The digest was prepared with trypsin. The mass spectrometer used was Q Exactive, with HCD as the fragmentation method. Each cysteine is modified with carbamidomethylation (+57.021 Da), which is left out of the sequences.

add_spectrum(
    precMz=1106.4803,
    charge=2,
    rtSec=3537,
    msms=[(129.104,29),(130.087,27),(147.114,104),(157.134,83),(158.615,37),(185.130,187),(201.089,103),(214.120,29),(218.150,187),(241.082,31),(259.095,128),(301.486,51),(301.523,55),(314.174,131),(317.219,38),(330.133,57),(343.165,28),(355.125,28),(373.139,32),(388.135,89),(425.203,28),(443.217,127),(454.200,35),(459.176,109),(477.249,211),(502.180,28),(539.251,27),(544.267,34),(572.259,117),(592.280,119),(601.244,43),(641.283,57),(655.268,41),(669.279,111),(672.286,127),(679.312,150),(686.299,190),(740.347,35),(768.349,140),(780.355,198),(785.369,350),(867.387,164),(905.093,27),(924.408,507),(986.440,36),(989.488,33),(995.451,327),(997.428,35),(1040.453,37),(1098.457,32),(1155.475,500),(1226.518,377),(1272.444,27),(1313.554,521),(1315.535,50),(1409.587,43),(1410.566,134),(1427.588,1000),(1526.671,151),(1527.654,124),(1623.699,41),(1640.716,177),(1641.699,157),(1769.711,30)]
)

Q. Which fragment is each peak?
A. y1-H2O at 129.104, y1-NH3 at 130.087, y1 at 147.114, a2 at 157.134, b2 at 185.130, internal AE at 201.089, internal NV at 214.120, y2 at 218.150, internal EE-H2O at 241.082, internal EE at 259.095, b3 at 314.174, y3 at 317.219, internal AEE at 330.133, internal EEN-H2O at 355.125, internal EEN at 373.139, internal EEE at 388.135, b4-H2O at 425.203, b4 at 443.217, internal AEEE at 459.176, y4 at 477.249, internal EEEN at 502.180, a5 at 544.267, b5 at 572.259, y5 at 592.280, b6-NH3 at 669.279, y6 at 679.312, b6 at 686.299, b7-NH3 at 768.349, y7 at 780.355, b7 at 785.369, y8 at 867.387, y9 at 924.408, b9 at 986.440, y10 at 995.451, b10-NH3 at 1040.453, y11 at 1155.475, y12 at 1226.518, y13 at 1313.554, y14-H2O at 1409.587, y14-NH3 at 1410.566, y14 at 1427.588, y15 at 1526.671, y16-NH3 at 1623.699, y16 at 1640.716, y17 at 1769.711

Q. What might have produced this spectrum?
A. IAEEENVNSACAGSTSDCVAK (prob. 99%)

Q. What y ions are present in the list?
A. y1, y2, y3, y4, y5, y6, y7, y8, y9, y10, y11, y12, y13, y14, y15, y16 and y17.